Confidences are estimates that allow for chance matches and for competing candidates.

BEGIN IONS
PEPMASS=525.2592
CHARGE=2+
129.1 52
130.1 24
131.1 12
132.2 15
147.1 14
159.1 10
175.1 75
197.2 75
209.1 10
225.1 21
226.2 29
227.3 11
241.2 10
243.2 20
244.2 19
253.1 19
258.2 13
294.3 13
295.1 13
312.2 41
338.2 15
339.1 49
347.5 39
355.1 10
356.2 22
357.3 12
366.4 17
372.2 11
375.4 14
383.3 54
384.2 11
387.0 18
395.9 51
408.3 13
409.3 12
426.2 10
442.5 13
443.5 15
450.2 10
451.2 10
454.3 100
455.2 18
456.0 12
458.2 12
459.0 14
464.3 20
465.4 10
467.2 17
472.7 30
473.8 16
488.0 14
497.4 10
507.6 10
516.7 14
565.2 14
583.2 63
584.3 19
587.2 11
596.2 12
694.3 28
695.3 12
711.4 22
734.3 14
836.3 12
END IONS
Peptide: [-17.0265]-QINQEAAHR
Confidence: confident, 99%
PTMs: ammonia loss on the N-terminus
Formula: C43H68N16O15
Monoisotopic mass: 1048.5050 Da
Precursor mass error: -1.1 ppm
Intensity explained: 46%
Bond coverage: 7 of 8
Species: Mus musculus
Order not fixed by the main ion series: Q1-I2
Peak identities: y1 at 175.1; y2 at 312.2; y3 at 383.3; y4 at 454.3; y5 at 583.2; y6 at 711.4; y6^2+ at 356.2; b2 at 225.1; b3 at 339.1; b4 at 467.2; b5 at 596.2; y6-NH3 at 694.3; b4-NH3 at 450.2; a2 at 197.2; y3 M+1 at 384.2; y4 M+1 at 455.2; y5 M+1 at 584.3; y6-NH3 M+1 at 695.3

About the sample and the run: Organism: Mus musculus. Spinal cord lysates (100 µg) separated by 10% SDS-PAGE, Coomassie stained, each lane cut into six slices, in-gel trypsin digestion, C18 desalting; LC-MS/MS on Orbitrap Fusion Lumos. Acquired on Orbitrap Fusion Lumos. Expect fragment mass errors of up to 0.5 m/z.